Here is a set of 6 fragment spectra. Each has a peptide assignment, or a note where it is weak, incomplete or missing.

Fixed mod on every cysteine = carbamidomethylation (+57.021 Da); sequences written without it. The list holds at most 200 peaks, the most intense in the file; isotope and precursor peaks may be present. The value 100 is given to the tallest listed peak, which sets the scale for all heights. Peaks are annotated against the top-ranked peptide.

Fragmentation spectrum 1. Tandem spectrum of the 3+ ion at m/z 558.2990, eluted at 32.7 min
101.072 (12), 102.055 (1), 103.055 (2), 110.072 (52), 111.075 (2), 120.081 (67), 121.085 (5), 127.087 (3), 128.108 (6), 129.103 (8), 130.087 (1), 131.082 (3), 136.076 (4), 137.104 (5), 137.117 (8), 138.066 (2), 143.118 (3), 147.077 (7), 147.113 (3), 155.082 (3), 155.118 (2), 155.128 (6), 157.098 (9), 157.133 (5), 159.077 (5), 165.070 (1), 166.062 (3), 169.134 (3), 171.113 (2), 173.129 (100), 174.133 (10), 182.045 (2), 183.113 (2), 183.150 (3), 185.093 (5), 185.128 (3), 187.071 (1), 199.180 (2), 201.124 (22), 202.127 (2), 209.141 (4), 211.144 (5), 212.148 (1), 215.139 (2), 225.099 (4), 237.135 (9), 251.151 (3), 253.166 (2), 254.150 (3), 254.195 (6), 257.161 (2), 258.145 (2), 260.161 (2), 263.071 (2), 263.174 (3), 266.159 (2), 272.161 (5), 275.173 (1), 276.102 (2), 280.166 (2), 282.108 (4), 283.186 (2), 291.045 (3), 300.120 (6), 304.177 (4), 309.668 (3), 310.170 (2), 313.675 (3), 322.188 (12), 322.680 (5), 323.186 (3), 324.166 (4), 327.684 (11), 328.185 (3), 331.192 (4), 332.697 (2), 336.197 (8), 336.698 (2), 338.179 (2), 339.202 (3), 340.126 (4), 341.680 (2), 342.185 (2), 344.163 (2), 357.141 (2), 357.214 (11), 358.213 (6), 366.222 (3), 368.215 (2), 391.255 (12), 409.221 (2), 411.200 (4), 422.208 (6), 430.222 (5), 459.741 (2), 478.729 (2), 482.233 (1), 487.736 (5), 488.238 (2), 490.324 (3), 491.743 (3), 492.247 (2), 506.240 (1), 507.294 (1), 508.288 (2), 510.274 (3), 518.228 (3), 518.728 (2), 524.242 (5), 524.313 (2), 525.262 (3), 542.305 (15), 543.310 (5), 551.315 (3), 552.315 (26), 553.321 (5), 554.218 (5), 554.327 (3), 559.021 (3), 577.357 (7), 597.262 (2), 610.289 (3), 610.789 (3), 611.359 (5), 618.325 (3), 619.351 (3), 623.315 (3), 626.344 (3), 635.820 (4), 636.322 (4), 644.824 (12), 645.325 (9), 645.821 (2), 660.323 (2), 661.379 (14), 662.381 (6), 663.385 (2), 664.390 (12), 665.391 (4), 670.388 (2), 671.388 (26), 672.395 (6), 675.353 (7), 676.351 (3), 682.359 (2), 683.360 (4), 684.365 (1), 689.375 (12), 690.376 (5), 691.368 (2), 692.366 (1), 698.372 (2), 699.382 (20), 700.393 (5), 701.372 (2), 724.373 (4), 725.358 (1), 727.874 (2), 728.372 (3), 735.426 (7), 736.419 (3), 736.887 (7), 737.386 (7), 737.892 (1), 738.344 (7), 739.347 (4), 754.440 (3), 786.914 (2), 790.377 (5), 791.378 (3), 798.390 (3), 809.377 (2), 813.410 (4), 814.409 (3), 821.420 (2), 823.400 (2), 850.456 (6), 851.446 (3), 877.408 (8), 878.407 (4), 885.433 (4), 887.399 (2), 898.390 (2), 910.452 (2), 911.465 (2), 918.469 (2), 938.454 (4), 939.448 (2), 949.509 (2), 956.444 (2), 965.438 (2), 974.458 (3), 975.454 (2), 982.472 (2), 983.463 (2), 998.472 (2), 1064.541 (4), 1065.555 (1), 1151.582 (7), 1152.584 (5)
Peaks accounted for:
155.128 y1
254.195 y2
391.255 y3
490.324 y4
577.357 y5
664.390 y6
332.697 y6²⁺
735.426 y7
368.215 y7²⁺
850.456 y8
1064.541 y10
1151.582 y11
644.824 y12²⁺
701.372 y13²⁺
736.887 y14²⁺
201.124 b2
272.161 b3
724.373 b7
938.454 b9
137.117 y1-H2O
635.820 y12-H2O²⁺
727.874 y14-H2O²⁺
728.372 y14-NH3²⁺
183.113 b2-H2O
254.150 b3-H2O
173.129 a2
322.188 int. AIH
324.166 int. SVH
340.126 int. HSD
409.221 int. AIHS
411.200 int. SSVH
110.072 immonium H
111.075 immonium H 13C
174.133 a2 13C
202.127 b2 13C
636.322 y12-H2O²⁺ 13C
645.325 y12²⁺ 13C
645.821 y12²⁺ 13C2
665.391 y6 13C
737.386 y14²⁺ 13C
737.892 y14²⁺ 13C2
1152.584 y11 13C
Peptide candidates:
1. TVAIHSDVDASSVHVK[+8.0142] | firm
Mass error: +4.8 ppm

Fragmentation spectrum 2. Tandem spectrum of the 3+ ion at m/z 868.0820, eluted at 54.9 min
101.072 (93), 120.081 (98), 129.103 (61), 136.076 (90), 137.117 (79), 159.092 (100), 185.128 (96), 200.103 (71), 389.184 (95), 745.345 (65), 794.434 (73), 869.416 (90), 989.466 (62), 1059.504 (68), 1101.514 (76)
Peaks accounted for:
185.128 y1
389.184 y3
745.345 y6
1101.514 y9
1059.504 b10
794.434 y7-CH4SO
200.103 int. AQ
101.072 immonium Q
136.076 immonium Y
159.092 immonium W
Peptide candidates:
1. YTEHSTVGLAQQWDQLDQLGM[+15.9949]R[+10.0083] | tentative

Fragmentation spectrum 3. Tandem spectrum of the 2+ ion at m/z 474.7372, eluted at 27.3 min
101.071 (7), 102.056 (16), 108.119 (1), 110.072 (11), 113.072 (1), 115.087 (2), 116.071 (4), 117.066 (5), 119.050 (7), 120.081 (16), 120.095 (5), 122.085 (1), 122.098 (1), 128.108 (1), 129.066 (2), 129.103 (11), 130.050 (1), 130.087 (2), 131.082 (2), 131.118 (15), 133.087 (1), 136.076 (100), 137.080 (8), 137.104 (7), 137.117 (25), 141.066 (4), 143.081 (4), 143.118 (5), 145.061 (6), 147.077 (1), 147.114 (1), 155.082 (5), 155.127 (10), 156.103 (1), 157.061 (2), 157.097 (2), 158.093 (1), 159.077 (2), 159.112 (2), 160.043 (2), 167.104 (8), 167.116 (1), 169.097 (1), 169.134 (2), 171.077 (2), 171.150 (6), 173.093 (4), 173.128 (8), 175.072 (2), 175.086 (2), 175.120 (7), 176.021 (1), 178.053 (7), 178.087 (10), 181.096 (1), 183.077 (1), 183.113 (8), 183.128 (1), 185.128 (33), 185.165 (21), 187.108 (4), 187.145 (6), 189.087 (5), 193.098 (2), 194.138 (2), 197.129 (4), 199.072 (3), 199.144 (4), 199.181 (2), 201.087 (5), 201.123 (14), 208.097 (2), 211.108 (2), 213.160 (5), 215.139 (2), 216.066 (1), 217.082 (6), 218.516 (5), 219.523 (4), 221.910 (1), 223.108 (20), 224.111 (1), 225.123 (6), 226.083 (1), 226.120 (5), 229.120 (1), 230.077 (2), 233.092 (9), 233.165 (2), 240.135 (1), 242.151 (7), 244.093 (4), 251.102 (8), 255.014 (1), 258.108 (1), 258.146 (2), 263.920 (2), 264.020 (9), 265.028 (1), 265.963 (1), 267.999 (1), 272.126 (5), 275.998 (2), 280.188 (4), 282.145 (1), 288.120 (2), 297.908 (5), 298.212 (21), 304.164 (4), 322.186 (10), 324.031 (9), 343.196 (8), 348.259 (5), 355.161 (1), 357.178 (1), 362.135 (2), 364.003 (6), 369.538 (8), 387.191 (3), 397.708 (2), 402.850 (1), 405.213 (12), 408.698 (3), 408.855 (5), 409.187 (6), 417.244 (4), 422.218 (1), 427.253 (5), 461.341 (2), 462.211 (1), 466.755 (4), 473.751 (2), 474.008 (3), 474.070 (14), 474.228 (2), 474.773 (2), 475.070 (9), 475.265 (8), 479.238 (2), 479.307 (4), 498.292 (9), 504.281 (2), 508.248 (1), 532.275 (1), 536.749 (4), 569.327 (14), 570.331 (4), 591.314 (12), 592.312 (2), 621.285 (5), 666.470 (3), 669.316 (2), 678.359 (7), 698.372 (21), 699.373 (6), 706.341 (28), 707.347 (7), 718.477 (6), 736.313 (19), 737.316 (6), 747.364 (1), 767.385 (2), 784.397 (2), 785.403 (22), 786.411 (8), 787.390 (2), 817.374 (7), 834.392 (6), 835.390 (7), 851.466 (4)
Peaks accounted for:
185.128 y1
298.212 y2
427.253 y3
498.292 y4
569.327 y5
698.372 y6
785.403 y7
251.102 b2
167.116 y1-H2O
767.385 y7-H2O
233.092 b2-H2O
362.135 b3-H2O
223.108 a2
272.126 int. EAA
288.120 int. SEA
102.056 immonium E
136.076 immonium Y
137.080 immonium Y 13C
224.111 a2 13C
570.331 y5 13C
699.373 y6 13C
786.411 y7 13C
Peptide candidates:
1. YSEAAELR[+10.0083] | firm
Mass error: +1.1 ppm

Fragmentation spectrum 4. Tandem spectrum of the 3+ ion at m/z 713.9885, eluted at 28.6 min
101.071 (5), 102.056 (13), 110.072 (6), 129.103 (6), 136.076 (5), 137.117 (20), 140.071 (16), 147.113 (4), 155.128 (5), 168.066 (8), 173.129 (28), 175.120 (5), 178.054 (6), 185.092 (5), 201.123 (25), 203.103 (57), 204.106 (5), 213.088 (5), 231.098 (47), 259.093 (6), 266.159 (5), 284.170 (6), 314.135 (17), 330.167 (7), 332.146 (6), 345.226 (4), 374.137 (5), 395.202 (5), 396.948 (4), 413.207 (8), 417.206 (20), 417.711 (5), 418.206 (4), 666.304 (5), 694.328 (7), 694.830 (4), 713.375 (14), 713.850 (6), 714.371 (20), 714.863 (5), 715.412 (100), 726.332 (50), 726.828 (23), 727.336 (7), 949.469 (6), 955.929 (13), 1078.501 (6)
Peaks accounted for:
155.128 y1
284.170 y2
726.332 y12²⁺
231.098 b2
332.146 b3
137.117 y1-H2O
266.159 y2-H2O
395.202 y3-H2O
694.328 y12-CH4SO²⁺
213.088 b2-H2O
314.135 b3-H2O
203.103 a2
173.129 int. TV-CO
201.123 int. TV
259.093 int. EE
330.167 int. ETV
374.137 int. EPM[+15.9949]
102.056 immonium E
204.106 a2 13C
694.830 y12-CH4SO²⁺ 13C
726.828 y12²⁺ 13C
727.336 y12²⁺ 13C2
Peptide candidates:
1. TETVEEPM[+15.9949]EEEEAAK[+8.0142]EEK[+8.0142] | good
Mass error: +2.5 ppm

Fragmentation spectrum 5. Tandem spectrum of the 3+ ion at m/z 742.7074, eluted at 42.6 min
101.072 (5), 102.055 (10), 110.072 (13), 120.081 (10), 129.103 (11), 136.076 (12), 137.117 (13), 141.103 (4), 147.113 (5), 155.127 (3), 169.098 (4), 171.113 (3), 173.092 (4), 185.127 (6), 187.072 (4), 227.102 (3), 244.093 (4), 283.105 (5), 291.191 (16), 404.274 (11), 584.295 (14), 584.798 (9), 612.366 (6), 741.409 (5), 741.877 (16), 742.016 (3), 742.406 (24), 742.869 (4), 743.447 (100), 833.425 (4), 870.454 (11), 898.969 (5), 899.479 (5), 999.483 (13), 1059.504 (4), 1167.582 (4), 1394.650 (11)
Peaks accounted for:
185.127 y1
612.366 y5
870.454 y7
999.483 y8
1167.582 y10
584.295 y10²⁺
898.969 y16²⁺
833.425 b9
1059.504 b11
283.105 b4-H2O
244.093 int. GGE
291.191 int. PGK[+8.0142]
404.274 int. PGK[+8.0142]L
101.072 immonium Q
102.055 immonium E
584.798 y10²⁺ 13C
Peptide candidates:
1. GGGEEPGK[+8.0142]LPEPAEEESQVLR[+10.0083] | good
Mass error: +3.3 ppm

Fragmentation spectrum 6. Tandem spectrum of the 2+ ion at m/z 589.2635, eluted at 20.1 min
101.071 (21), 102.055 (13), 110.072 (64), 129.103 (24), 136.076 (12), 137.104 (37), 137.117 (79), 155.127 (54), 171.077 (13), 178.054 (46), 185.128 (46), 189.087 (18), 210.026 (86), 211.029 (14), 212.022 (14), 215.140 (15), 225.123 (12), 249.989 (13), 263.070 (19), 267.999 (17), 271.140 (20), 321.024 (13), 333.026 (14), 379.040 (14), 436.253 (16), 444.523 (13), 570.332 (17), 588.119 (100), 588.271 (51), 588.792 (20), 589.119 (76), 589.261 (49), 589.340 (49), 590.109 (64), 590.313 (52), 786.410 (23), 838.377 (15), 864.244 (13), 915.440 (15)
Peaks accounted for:
155.127 y1
570.332 y6
786.410 y8
263.070 b2
137.117 y1-H2O
589.261 p²⁺
102.055 immonium E
Peptide candidates:
1. M[+15.9949]DETDASSAVK[+8.0142] | fair

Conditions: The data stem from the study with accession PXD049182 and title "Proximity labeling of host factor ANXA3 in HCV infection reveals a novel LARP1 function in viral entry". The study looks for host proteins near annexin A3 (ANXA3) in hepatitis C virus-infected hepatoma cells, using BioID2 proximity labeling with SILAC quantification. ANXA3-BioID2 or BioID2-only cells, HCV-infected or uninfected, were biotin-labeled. The sample: organism: Homo sapiens; hepatitis C virus; strain: Huh7.5; material: cell lysate streptavidin pull-down; extract: biotinylated proteins, streptavidin enrichment, in-gel trypsin digest. Digested with trypsin. For these measurements the instrument was Q Exactive and fragmentation was done by HCD.